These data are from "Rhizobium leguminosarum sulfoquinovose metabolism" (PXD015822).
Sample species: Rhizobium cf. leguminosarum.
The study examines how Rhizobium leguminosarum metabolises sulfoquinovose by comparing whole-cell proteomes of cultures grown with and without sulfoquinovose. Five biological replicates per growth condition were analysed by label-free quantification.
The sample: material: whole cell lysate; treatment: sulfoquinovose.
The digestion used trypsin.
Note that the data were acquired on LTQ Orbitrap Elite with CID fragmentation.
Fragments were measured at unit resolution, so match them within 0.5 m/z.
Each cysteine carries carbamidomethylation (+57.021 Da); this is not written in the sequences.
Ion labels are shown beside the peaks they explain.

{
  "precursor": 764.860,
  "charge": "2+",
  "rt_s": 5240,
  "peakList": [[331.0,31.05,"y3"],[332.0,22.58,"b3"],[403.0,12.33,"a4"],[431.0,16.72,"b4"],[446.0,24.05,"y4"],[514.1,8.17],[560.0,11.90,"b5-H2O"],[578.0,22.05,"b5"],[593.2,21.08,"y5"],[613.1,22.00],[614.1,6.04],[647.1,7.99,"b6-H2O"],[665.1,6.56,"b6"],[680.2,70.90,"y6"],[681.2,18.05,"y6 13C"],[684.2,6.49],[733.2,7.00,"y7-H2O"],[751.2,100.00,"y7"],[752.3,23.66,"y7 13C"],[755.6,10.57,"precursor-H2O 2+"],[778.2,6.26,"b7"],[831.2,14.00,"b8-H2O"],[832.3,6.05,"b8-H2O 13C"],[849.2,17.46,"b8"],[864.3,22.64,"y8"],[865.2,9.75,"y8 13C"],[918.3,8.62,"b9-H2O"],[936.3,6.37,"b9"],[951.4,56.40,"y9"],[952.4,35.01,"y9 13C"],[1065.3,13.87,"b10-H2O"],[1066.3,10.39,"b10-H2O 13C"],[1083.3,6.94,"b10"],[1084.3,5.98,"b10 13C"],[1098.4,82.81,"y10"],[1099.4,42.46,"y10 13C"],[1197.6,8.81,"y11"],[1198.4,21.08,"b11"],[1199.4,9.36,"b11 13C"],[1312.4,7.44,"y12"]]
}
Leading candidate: TDDVFSIASFDPSK (secure)
Calculated monoisotopic mass: 1527.7093 Da
Matched intensity: 95%
Bond coverage: 10 of 13
Residues the ladder does not order: T1-D2, P12-K14